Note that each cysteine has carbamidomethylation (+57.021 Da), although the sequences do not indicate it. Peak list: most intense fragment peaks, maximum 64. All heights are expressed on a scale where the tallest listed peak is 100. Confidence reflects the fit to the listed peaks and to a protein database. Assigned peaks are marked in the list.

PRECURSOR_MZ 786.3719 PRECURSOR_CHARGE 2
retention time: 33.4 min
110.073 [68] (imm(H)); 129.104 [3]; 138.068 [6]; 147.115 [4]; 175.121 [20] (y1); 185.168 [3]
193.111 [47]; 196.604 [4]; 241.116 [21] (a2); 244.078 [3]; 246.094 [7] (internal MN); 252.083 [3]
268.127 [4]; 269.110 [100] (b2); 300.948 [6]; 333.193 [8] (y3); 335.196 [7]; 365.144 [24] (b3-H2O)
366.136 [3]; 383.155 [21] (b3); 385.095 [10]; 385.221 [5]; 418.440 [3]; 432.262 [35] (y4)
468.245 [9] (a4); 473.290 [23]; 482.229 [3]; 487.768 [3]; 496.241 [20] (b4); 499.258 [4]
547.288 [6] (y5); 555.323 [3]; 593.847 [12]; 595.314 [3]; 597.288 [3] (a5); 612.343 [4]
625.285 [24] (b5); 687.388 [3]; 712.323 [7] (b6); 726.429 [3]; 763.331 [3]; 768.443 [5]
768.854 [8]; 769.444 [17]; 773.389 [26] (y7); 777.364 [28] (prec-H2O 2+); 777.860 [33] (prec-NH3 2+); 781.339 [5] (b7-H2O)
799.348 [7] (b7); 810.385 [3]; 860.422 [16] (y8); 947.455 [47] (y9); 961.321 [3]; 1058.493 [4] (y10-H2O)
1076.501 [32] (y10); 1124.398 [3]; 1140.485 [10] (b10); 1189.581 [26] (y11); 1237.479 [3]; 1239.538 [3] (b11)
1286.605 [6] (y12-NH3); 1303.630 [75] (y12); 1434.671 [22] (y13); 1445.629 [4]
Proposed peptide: HMNLESSPEDVSAR
ID confidence: confident, 99%
Alternatives: nothing close
PTMs: none
Chemical formula: C63H102N20O25S
Error: +15.7 ppm
Intensity explained: 76%
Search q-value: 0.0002
Protein match: Transcription termination factor Rho (rho, A0A2X0QN42)
Protein positions: 164-177
Species: Brochothrix thermosphacta
Measured neutral mass: 1570.729 Da
Order not shown by the fragments: P8-E9, S12-A13

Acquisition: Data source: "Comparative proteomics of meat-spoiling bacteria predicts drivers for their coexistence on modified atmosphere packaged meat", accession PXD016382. The sample: material: bacterial cells; medium: meat simulation medium; time: exponential growth phase. The proteins underwent trypsin digestion. Spectra were acquired by HCD fragmentation; the instrument was Q Exactive HF-X.